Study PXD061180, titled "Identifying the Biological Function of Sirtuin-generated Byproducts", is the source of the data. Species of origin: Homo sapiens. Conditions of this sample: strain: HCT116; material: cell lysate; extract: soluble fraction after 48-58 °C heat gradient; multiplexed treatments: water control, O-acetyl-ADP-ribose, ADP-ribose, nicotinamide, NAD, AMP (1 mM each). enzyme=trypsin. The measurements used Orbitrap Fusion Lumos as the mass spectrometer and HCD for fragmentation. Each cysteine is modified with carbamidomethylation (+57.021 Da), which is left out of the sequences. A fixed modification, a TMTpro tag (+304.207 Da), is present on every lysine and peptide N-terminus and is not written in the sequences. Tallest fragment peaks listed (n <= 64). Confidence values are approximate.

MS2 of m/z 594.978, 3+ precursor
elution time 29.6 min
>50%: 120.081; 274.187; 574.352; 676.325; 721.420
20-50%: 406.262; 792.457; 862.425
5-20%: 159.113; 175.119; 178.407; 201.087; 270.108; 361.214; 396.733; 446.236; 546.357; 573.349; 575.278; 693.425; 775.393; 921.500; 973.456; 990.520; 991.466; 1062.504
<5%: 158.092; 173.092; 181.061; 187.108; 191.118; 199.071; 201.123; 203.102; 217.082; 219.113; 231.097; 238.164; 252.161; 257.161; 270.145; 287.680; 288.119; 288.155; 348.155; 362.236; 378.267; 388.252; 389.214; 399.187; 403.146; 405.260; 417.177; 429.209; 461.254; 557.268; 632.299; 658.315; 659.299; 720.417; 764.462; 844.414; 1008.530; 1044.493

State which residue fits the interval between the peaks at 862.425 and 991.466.
With a residue mass of 129.043, glutamate (E) matches the gap of 129.041.

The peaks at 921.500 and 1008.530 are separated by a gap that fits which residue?
Here the gap is 87.030, a match for serine (S) with its residue mass of 87.032.

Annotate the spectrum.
{"y1": 175.119, "y2": 274.187, "y3": 389.214, "y4": 446.236, "y5": 575.278, "y6": 676.325, "y7": 775.393, "y8": 862.425, "y9": 991.466, "y10": 1062.504, "b1": 406.262, "b3": 574.352, "b4": 721.420, "b5": 792.457, "b6": 921.500, "b7": 1008.530, "y1-NH3": 158.092, "y2-NH3": 257.161, "y4-NH3": 429.209, "y5-H2O": 557.268, "y6-H2O": 658.315, "y6-NH3": 659.299, "y8-H2O": 844.414, "y9-H2O": 973.456, "y10-H2O": 1044.493, "y12-NH3²⁺": 632.299, "b7-H2O": 990.520, "a1": 378.267, "a3": 546.357, "a4": 693.425, "a5": 764.462, "int(SV-CO)": 159.113, "int(AE-CO)": 173.092, "int(SV)": 187.108, "int(AF-CO)": 191.118, "int(ES-H2O)": 199.071, "int(AE)": 201.087, "int(VT)": 201.123, "int(TE-CO)": 203.102, "int(ES)": 217.082, "int(AF)": 219.113, "int(TE)": 231.097, "int(AES-H2O)": 270.108, "int(SVT-H2O)": 270.145, "int(AES)": 288.119, "int(SVT)": 288.155, "int(FAE)": 348.155, "int(TEGD)": 403.146, "Imm-F": 120.081}

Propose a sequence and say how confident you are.
1) TPAFAESVTEGDVR	99%